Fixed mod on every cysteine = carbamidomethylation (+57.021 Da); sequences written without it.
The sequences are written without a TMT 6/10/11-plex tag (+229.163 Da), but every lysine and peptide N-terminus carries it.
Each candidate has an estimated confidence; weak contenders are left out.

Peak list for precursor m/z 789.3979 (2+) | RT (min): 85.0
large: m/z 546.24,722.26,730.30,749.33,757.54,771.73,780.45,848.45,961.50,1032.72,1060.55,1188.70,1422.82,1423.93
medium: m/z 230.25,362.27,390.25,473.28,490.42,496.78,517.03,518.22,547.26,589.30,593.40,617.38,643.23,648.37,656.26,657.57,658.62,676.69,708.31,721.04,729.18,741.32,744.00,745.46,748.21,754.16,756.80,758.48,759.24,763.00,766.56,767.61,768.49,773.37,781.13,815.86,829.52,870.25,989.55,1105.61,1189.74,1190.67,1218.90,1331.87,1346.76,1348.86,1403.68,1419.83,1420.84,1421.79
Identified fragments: 546.24 is y4 | 617.38 is y5 +A | 730.30 is y6 +L | 829.52 is y7 +V | 989.55 is y8 +C | 1060.55 is y9 +A | 1188.70 is y10 +Q | 390.25 is b1 +C | 518.22 is b2 +Q | 589.30 is b3 +A | 749.33 is b4 +C | 848.45 is b5 +V | 961.50 is b6 +L | 1346.76 is b9 +AWQ | 1403.68 is b10 +G | 362.27 is a1 | 490.42 is a2 | 780.45 is prec-H2O++ | 547.26 is y4 isotope | 1189.74 is y10 isotope
Hits:
1. CQACVLAWQGR	confident, 99%
Bonds covered: 9 of 10
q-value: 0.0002
Source protein: non-specific serine/threonine protein kinase (PAPYR_7445, A0ABQ8UD33)
Protein's organism: Paratrimastix pyriformis
Neutral mass: 1576.781 Da
Stretches of unproven order: W8-Q9

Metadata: Species: Paratrimastix pyriformis. Sample details: material: cells; tmt channels: differential centrifugation subcellular fractions (LOPIT). Proteins were cut into peptides with trypsin. MS2 spectra: CID, acquired on Orbitrap Fusion. Fragment tolerance: 0.5 m/z.